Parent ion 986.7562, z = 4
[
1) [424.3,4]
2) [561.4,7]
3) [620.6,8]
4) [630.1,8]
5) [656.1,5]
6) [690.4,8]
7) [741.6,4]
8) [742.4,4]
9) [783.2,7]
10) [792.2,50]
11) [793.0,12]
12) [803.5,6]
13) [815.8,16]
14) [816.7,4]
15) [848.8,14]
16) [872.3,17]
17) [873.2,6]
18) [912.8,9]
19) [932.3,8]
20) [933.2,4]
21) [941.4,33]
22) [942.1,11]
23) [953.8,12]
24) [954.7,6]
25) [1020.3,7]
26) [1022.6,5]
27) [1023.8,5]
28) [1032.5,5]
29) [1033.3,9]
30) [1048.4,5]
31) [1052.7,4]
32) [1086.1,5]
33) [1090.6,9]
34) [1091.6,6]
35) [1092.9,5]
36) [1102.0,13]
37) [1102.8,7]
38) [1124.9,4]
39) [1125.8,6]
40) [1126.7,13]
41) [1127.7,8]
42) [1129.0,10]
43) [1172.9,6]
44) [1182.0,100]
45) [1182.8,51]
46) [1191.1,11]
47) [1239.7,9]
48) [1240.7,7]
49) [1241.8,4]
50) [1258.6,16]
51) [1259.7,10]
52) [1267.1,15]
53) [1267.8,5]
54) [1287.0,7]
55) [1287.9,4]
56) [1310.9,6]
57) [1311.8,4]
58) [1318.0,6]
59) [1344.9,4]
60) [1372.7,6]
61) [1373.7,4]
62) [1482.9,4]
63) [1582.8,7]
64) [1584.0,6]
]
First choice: APAAIGPYSQGIIAGDFLYASGQIPINPATGEIEGEDIK
Confidence: 0.99
Modifications: none
Elemental formula: C178H275N43O58
Calculated monoisotopic mass: 3942.9891 Da
Error: +1.7 ppm
Protein's organism: Butyrivibrio fibrisolvens
Precursor neutral mass: 3942.996 Da
Fragment assignments: 424.3 [b5]; 561.4 [y5]; 690.4 [y6]; 792.2 [y15²⁺]; 803.5 [y7]; 848.8 [y16²⁺]; 872.3 [b18²⁺]; 912.8 [y17²⁺]; 932.3 [y8]; 933.2 [y8 M+1]; 941.4 [y18²⁺]; 953.8 [b19²⁺]; 1032.5 [b21²⁺]; 1090.6 [y10]; 1091.6 [y10 M+1]; 1102.0 [y21²⁺]; 1126.7 [b12]; 1127.7 [b12 M+1]; 1182.0 [b24²⁺]; 1239.7 [b13]; 1240.7 [b13 M+1]; 1258.6 [y12]; 1259.7 [y12 M+1]; 1310.9 [b14]; 1311.8 [b14 M+1]; 1372.7 [y13]; 1373.7 [y13 M+1]; 1482.9 [b16]; 1582.8 [y15]; 1584.0 [y15 M+1]

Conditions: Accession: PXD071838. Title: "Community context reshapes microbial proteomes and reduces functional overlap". Enzyme used for proteolysis: trypsin. How were the ions fragmented? By CID. Fragment masses are of low resolution, good to about 0.5 m/z.